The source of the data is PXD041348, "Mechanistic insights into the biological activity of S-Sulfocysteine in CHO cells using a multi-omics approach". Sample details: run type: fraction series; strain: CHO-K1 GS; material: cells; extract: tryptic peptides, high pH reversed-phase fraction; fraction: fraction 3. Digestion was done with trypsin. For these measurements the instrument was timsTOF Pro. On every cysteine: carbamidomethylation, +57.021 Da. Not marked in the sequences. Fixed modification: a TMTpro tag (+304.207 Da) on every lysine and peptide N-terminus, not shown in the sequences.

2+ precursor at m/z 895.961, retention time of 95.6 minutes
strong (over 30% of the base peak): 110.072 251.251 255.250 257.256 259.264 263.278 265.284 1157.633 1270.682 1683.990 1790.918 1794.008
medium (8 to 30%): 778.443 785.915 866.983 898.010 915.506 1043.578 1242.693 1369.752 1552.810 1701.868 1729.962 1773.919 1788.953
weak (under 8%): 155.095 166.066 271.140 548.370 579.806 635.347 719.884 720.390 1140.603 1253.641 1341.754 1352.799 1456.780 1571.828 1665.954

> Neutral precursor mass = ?
The calculation (m/z − 1.00728) × 2 returns 1789.907 Da.

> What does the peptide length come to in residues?
The peptide has 14 residues.

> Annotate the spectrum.
778.443 b5, 915.506 b6, 1270.682 b9, 1369.752 b10, 1456.780 b11, 785.915 b12^2, 1701.868 b13, 1253.641 b9-NH3, 719.884 b11-H2O^2, 720.390 b11-NH3^2, 1552.810 b12-H2O, 1242.693 a9, 1341.754 a10, 1790.918 precursor, 110.072 immonium H

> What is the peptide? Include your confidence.
GAMITHQNIVSNMA (99%)

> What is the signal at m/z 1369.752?
That's b10 at m/z 1369.752, in other words the first 10 residues (GAMITHQNIV), charge 1+.

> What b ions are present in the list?
b5, b6, b9, b10, b11, b12 and b13.

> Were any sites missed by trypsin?
It has none.